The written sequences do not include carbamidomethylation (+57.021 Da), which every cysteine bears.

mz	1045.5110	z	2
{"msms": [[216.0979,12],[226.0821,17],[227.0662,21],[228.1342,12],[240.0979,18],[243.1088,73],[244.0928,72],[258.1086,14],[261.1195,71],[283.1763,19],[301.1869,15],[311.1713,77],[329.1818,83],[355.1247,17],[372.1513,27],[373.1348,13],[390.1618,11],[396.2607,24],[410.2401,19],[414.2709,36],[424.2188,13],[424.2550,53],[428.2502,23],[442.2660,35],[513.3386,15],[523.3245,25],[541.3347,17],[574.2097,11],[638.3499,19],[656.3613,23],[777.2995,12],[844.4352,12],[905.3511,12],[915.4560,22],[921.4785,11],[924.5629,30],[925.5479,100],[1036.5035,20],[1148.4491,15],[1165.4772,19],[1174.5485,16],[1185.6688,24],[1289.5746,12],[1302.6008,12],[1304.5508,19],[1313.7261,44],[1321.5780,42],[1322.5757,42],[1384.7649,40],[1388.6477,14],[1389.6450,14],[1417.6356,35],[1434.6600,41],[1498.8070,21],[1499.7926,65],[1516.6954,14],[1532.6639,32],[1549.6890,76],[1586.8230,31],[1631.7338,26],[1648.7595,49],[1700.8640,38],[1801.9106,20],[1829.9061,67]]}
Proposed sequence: LGGTIVN[Deamidated]IRPYQADSNEQN, 99%
PTMs: deamidation on N7 | Error: -0.1 ppm | Explained intensity: 83% | Cleavages seen: 14 of 18 | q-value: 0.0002 | Protein match: Phycobilisome 8.9 kDa linker polypeptide, phycocyanin-associated, rod (cpcD, P73202) | Residues: 65-83 | Organism: Synechocystis sp. | Observed mass: 2089.007 Da
Annotated peaks:
mz,ion
925.55,b9
329.18,b4
311.17,b4-H2O
1549.69,y13
243.11,y2-H2O
244.09,y2-NH3
261.12,y2
1829.91,b17
1499.79,b14
424.26,b5-H2O
1648.76,y14
1313.73,b12
1322.58,y11 13C
1321.58,y11
1434.66,y12
1384.76,b13
1700.86,b16
414.27,a5
1417.64,y12-NH3
442.27,b5
1532.66,y13-NH3
1586.82,b15
372.15,y3-H2O
1631.73,y14-NH3
523.32,b6-H2O
1185.67,b11
656.36,b7
915.46,b17 2+
1801.91,a17
1036.50,precursor-H2O 2+
638.35,b7-H2O
1165.48,y10
1304.55,y11-NH3
240.10,int(EQ-H2O)
541.33,b6
301.19,a4
513.34,a6
1148.45,y10-NH3
258.11,int(EQ)
373.13,y3-NH3
216.10,int(GGT)
777.30,y7
228.13,b3
574.21,y5-NH3
390.16,y3

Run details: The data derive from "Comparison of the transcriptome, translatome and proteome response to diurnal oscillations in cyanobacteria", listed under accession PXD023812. The sample originates from Synechocystis sp. PCC 6803 substr. GT-I. Conditions of this sample: strain: PCC 6803 substrain GT-I; material: cells; medium: BG-11; setting: turbidostat photobioreactor, artificial day-night light regime, 7% CO2. Digestion protease: trypsin. How were the spectra acquired? On Q Exactive HF, using HCD.